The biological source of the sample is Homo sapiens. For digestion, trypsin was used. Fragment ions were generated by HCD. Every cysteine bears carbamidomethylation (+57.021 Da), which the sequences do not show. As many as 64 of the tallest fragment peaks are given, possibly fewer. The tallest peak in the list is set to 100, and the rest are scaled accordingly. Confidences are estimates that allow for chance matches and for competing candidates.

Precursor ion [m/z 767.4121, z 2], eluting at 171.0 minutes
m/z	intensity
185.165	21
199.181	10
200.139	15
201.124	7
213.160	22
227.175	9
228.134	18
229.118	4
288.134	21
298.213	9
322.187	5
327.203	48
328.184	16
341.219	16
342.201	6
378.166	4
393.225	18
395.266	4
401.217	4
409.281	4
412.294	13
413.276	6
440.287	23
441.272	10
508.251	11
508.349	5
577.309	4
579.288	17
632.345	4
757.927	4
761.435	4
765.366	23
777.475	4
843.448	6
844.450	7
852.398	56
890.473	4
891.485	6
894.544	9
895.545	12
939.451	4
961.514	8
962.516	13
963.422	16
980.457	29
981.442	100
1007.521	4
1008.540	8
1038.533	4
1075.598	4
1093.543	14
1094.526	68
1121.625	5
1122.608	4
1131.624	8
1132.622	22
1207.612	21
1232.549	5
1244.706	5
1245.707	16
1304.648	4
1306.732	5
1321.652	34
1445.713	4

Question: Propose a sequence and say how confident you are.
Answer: VLNLIQ[Deamidated]SWADAFR (0.99)

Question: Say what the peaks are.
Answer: y2 322.187, y3 393.225, y4 508.251, y5 579.288, y6 765.366, y7 852.398, y8 981.442, y9 1094.526, y10 1207.612, y11 1321.652, b2 213.160, b3 327.203, b4 440.287, a2 185.165, a4 412.294, int(LI-CO) 199.181, int(LN-CO) 200.139, int(LI) 227.175, int(LN) 228.134, int(LNL) 341.219

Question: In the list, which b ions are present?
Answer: b2, b3 and b4.

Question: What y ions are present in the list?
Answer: y2, y3, y4, y5, y6, y7, y8, y9, y10 and y11.

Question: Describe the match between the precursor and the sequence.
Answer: The theoretical value, m/z 767.4066, yields a relative error of +7.1 ppm.

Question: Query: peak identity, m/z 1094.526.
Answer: m/z 1094.526: y9, the last 9 residues (IQSWADAFR), charge 1+.